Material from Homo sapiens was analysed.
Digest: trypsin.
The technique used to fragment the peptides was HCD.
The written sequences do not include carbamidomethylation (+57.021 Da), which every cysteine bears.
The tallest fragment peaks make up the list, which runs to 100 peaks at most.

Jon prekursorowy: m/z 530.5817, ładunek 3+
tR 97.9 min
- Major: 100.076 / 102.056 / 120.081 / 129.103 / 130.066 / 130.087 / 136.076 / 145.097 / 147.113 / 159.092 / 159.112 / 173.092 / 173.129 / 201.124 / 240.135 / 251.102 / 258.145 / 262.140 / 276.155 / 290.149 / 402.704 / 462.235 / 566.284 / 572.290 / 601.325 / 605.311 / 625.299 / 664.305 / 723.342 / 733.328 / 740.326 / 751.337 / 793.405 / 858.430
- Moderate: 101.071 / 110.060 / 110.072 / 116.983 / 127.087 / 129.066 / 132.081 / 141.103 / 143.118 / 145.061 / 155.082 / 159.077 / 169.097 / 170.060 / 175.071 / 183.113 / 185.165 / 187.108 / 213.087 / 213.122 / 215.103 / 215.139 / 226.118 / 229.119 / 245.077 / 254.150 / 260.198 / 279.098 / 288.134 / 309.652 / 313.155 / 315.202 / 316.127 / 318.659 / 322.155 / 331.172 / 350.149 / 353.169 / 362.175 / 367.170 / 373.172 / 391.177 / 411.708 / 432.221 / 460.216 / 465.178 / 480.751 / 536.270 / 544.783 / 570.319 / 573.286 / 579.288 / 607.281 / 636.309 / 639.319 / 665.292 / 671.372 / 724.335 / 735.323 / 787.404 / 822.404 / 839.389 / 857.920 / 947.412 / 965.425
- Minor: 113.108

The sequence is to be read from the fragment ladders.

Precursor m/z = 530.5817, charge = 3+, neutral mass = 1588.723 Da.

We read the y series from the C-terminus, starting from water plus a proton (19.018):
y1 147.113: +128.095 = K
y2 276.155: +129.042 = E
y3 462.235: +186.080 = W
y4 625.299: +163.064 = Y
y5 740.326: +115.027 = D
y6 839.389: +99.063 = V
What remains between the final y ion and the whole peptide (MH+)? 750.34 = a gap, not read here

Stepping through the b ions from the N-terminus, beginning from a proton (1.007):
b2 175.071: +174.064 = perhaps S + S
b3 331.172: +156.101 = R
b4 460.216: +129.044 = E
b5 607.281: +147.065 = F
b6 664.305: +57.024 = G
b7 751.337: +87.032 = S
b9 965.425: +214.088 = possibly D + V

Together the steps give [174.064 Da]REFGSVDYWEK, with each open stretch written as its mass.

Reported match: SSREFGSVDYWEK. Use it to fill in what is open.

SS accounts for the 174.064 gap (calc. 174.064).
The peptide's calculated mass is 1588.716 Da.

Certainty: 99%
Fragment ions: E immonium at 102.056, F immonium at 120.081, y1-H2O at 129.103, y2-NH3++ at 130.066, y1-NH3 at 130.087, Y immonium at 136.076, int GS at 145.061, y1 at 147.113, W immonium at 159.092, int SV-CO at 159.112, int SV-H2O at 169.097, b2 at 175.071, int SV at 187.108, int VD at 215.103, int DY-CO at 251.102, y2-H2O at 258.145, y2 at 276.155, int DY at 279.098, int WE-CO at 288.134, y4++ at 313.155, int WE at 316.127, int YW-CO at 322.155, b3 at 331.172, int YW at 350.149, b7-H2O++ at 367.170, a4 at 432.221, b4 at 460.216, y3 at 462.235, int DYW at 465.178, a5 at 579.288, b5 at 607.281, y4 at 625.299, a6 at 636.309, b6 at 664.305, a7 at 723.342, b7-H2O at 733.328, y5 at 740.326, b7 at 751.337, y6 at 839.389, b9 at 965.425